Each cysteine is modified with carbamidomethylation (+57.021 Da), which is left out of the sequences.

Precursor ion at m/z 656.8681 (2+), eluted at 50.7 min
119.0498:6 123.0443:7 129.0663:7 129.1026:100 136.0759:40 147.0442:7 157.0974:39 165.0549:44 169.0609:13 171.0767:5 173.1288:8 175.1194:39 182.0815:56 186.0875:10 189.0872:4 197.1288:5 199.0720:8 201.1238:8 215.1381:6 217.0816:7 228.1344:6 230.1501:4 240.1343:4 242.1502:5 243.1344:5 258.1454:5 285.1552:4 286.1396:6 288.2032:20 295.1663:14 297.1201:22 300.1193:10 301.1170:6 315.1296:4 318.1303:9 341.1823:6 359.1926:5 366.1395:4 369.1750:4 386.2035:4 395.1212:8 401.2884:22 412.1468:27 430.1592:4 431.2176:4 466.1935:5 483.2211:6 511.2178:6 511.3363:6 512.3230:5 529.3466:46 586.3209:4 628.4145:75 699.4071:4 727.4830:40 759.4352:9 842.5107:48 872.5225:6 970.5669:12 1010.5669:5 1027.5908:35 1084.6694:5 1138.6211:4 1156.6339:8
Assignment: GVEGQDVVQLLR
Posterior probability: 99%
PTMs: none; Formula: C56H97N17O19; Calculated monoisotopic mass: 1311.7147 Da; Bond coverage: 10 of 11; Protein: Hexokinase-3 (HK3, P52790); Residues: 192-203; Organism: Homo sapiens; Precursor neutral mass: 1311.722 Da
Ion assignments: 175.12 y(1)+ | 288.20 y(2)+ | 401.29 y(3)+ | 529.35 y(4)+ | 628.41 y(5)+ | 727.48 y(6)+ | 842.51 y(7)+ | 970.57 y(8)+ | 1027.59 y(9)+ | 1156.63 y(10)+ | 157.10 b(2)+ | 286.14 b(3)+ | 1138.62 b(11)+ | 511.34 y(4)-H2O+ | 512.32 y(4)-NH3+ | 1010.57 y(9)-NH3+ | 129.10 a(2)+ | 258.15 a(3)+ | 186.09 internal GQ | 228.13 internal VQ | 242.15 internal QL | 297.12 internal EGQ-H2O | 301.12 internal GQD | 315.13 internal EGQ | 430.16 internal EGQD

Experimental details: The biological source of the sample is Homo sapiens. Peptide fragmentation: HCD.